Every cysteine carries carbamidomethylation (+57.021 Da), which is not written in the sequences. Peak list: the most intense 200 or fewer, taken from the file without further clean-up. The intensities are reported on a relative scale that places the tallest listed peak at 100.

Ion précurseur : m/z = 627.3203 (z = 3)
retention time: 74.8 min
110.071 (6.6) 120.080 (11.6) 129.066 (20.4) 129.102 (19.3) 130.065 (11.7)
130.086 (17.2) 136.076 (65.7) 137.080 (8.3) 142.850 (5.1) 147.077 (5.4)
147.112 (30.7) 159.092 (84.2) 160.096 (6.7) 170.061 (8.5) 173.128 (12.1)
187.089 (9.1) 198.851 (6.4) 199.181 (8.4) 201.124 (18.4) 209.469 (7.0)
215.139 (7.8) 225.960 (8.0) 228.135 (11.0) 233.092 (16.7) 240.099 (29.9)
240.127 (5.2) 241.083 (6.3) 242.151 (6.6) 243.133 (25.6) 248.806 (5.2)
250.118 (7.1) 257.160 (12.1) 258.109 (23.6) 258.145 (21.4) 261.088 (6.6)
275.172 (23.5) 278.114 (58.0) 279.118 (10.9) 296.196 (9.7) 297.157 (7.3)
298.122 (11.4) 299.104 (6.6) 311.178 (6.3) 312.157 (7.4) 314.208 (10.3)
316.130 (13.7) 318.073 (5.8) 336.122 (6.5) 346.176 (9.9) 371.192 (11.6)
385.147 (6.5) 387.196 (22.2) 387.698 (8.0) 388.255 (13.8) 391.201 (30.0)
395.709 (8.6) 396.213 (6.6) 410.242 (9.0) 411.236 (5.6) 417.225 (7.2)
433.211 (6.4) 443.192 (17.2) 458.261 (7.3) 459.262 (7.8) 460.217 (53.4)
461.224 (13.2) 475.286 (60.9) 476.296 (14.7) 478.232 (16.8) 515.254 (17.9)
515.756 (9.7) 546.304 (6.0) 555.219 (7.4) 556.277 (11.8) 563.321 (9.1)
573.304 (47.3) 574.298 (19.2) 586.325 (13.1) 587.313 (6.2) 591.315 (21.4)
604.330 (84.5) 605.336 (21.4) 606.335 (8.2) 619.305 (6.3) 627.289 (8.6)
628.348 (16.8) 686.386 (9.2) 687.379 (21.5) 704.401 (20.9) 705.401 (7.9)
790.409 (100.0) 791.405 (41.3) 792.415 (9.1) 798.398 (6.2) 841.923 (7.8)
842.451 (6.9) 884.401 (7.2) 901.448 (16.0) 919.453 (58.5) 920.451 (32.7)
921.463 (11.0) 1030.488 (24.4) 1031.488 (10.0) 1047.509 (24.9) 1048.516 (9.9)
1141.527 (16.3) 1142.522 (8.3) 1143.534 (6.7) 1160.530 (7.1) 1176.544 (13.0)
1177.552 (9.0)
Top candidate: YNLSILEQEWESLQK (0.99)
Modifications: none | Calculated monoisotopic mass: 1878.9363 Da | Matched intensity: 75% | Bonds covered: 13 of 14 | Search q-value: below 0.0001
Fragment assignments: y1-H2O (129.102), y1-NH3 (130.086), imm(Y) (136.076), imm(Y) M+1 (137.080), y1 (147.112), imm(W) (159.092), imm(W) M+1 (160.096), internal-LS-CO (173.128), internal-LS (201.124), internal-LE-CO (215.139), internal-NL (228.135), internal-EQ-H2O (240.099), internal-LQ (242.151), internal-LE (243.133), a2 (250.118), y2-H2O (257.160), internal-EQ (258.109), y2-NH3 (258.145), b2-NH3 (261.088), y2 (275.172), b2 (278.114), b2 M+1 (279.118), internal-LSI-H2O (296.196), internal-LSI (314.208), internal-EW (316.130), internal-LEQ (371.192), y6-NH3^2 (387.196), y6-NH3^2 M+1 (387.698), y3 (388.255), b3 (391.201), y6^2 (395.709), y6^2 M+1 (396.213), y4-NH3 (458.261), b4-H2O (460.217), b4-H2O M+1 (461.224), y4 (475.286), b4 (478.232), y8-H2O^2 (515.254), y8-H2O^2 M+1 (515.756), a5 (563.321), b5-H2O (573.304), y5-H2O (586.325), y5-NH3 (587.313), b5 (591.315), y5 (604.330), y5 M+1 (605.336), y5 M+2 (606.335), b6-H2O (686.386), b6-NH3 (687.379), b6 (704.401), b6 M+1 (705.401), y6 (790.409), y7-H2O (901.448), y7 (919.453), y7 M+1 (920.451), y7 M+2 (921.463), y8-NH3 (1030.488), y8-NH3 M+1 (1031.488), y8 (1047.509), y8 M+1 (1048.516), y9 (1176.544), y9 M+1 (1177.552)

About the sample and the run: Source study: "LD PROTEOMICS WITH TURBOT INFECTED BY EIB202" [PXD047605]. Origin (species): Scophthalmus maximus. The sample: material: liver lipid droplets; time: 48 hours post-injection; treatment: PBS injection (control). Protease used: trypsin. Fragment spectra were generated by HCD and measured on Q Exactive HF.